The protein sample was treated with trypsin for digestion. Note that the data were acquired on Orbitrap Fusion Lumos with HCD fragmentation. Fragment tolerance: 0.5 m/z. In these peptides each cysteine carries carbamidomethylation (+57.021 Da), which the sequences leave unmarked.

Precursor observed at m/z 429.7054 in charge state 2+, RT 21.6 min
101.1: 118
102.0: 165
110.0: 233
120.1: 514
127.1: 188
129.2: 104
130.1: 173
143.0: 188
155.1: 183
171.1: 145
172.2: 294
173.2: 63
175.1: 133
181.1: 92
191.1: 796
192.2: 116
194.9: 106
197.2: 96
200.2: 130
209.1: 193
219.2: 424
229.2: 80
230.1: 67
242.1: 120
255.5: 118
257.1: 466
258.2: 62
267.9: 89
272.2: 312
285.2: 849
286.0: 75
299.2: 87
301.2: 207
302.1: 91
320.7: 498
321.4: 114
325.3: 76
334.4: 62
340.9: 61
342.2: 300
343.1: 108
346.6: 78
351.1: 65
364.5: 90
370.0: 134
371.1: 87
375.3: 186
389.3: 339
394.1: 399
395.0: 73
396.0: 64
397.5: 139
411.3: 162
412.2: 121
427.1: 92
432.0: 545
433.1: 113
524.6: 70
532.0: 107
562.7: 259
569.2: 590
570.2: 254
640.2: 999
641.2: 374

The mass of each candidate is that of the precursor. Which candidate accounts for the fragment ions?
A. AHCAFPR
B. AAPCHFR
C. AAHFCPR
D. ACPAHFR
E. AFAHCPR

E, that is, AFAHCPR.

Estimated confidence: very strong
Peak annotations: 110.0 = H immonium; 120.1 = F immonium; 175.1 = y1+; 191.1 = a2+; 219.2 = b2+; 272.2 = y2+; 285.2 = y4++; 320.7 = y5++; 394.1 = y6++; 427.1 = b4+; 432.0 = y3+; 433.1 = y3+ isotope; 569.2 = y4+; 570.2 = y4+ isotope; 640.2 = y5+; 641.2 = y5+ isotope